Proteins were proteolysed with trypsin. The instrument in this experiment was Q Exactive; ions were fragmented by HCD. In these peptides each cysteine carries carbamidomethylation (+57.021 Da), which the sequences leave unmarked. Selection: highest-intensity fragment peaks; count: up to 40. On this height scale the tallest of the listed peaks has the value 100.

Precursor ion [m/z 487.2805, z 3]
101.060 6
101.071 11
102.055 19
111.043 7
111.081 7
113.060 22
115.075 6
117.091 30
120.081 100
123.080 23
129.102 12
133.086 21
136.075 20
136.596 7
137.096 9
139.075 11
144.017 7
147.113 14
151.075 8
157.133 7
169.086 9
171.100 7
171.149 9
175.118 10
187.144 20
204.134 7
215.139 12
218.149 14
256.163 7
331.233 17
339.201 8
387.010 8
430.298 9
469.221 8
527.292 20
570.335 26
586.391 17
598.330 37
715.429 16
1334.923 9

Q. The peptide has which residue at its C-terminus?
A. Lysine (K).

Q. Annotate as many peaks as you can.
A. F immonium (120.08), b5 (598.33), a5 (570.34), b4 (527.29), a1 (102.06), y6 (586.39), y3 (331.23), y7 (715.43), y1 (147.11), y2 (218.15), y1-H2O (129.10), Q immonium (101.07), y4 (430.30), int. GVV (256.16)

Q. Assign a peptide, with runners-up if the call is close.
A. ERLQAFEGVVIAK (prob. 99%)

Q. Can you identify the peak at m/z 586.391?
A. m/z 586.391 is labelled y6, which refers to the last 6 residues (GVVIAK), charge 1+.

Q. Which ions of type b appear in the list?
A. b4 and b5.

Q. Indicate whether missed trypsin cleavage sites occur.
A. Yes: after R2 (1 in all).